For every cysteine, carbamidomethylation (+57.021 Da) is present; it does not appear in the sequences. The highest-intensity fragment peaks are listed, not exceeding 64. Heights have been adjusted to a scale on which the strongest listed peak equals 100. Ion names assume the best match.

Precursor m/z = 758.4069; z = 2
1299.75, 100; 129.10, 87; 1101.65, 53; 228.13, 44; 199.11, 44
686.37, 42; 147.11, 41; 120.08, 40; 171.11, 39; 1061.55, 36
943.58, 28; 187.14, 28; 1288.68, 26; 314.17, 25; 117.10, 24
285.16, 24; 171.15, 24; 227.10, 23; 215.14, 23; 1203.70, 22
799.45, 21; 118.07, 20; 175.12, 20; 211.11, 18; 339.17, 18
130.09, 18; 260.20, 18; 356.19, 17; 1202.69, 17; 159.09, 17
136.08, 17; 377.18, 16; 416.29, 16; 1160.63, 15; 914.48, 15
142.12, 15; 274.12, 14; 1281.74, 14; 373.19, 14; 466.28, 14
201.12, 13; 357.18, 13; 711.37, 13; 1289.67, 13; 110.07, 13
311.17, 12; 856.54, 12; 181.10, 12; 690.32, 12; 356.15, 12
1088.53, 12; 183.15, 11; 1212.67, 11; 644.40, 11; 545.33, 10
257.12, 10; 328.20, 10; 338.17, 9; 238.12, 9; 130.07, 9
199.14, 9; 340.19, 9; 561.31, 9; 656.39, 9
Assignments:
147.11  y1 +K
686.37  y6
799.45  y7 +L
914.48  y8 +D
1061.55  y9 +F
1160.63  y10 +V
1288.68  y12 +GA
228.13  b2 +VQ
285.16  b3 +G
356.19  b4 +A
129.10  y1-18
130.09  y1-17
201.12  y2-17
211.11  b2-17
339.17  b4-17
328.20  a4
257.12  int. QGA
314.17  int. EIA
340.19  int. LPE
356.15  int. PEE
120.08  imm F
Possible sequences: {"VQGAVFDLPEEIAK": "almost certain, 99%"}
Modified residues: none
Matched intensity: 40%
Bonds covered: 8 of 13
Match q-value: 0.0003
Protein's organism: Brachypodium distachyon
Stretches of unproven order: V1-Q2, P9-A13

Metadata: Species: Brachypodium distachyon. Conditions of this sample: material: leaf; health: healthy; extract: co-immunoprecipitation eluate, in-gel trypsin digest. The proteins were cleaved with trypsin. MS used: Q Exactive HF. Fragment m/z values are singly charged equivalents where a charge could be assigned, and as recorded otherwise.